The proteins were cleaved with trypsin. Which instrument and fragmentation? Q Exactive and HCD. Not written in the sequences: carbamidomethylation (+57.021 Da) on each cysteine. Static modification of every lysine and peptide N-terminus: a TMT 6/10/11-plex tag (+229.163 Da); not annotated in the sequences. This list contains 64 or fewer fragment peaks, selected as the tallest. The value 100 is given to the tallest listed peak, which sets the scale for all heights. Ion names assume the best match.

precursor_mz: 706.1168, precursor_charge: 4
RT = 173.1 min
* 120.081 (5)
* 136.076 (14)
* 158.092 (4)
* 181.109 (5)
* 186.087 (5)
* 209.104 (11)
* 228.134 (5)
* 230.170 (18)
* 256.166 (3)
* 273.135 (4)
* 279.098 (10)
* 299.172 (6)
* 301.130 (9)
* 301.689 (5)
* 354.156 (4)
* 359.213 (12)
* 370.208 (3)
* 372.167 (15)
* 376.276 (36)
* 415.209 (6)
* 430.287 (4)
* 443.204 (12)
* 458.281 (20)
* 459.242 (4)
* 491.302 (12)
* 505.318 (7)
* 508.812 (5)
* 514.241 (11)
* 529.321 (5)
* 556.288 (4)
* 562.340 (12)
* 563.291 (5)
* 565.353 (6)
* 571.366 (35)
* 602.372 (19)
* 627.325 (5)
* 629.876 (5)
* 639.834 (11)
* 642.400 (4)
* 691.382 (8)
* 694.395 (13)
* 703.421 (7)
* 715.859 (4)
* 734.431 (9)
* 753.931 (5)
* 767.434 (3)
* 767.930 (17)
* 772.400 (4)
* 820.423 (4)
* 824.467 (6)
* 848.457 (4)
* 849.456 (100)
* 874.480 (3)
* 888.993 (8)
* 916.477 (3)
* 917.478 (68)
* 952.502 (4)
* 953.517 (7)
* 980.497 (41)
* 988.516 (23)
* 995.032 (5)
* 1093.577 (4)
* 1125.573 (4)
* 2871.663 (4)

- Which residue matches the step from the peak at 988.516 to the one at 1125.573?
  It works out to 137.057, which fits histidine (H) (residue mass 137.059).

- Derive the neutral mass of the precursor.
  That works out to 2820.438 Da: (m/z − 1.00728) × 4.

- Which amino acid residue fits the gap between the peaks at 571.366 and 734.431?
  Taking the difference yields 163.065, in agreement with tyrosine (Y), residue mass 163.063.

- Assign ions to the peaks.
  immonium Y 136.076; int(NA-CO) 158.092; int(HA-CO) 181.109; int(NA) 186.087; int(HA) 209.104; int(LN) 228.134; intact tag 230.170; int(ALA) 256.166; int(YH-CO) 273.135; int(YD) 279.098; int(LNA) 299.172; int(YH) 301.130; b1 359.213; int(NALA) 370.208; int(AYH) 372.167; y1 376.276; a2 430.287; int(AAYH) 443.204; b2 458.281; y6 2+ 459.242; y2 491.302; y3 562.340; y8 2+ 563.291; b3 571.366; y4 691.382; y11 2+ 715.859; b4 734.431; y12 2+ 772.400; y5 820.423; b5 849.456; y6 917.478; a6 952.502; b6 980.497; y7 988.516; b7 1093.577; y8 1125.573

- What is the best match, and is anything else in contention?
  EVIYDMLNALAAYHAPEEADK
Posterior probability: 99%

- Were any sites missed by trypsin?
  None were missed.

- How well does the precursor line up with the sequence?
  Error in ppm: -1.0 (calculated m/z 706.1175).

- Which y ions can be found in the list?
  y1, y2, y3, y4, y5, y6, y7, y8, y11 and y12.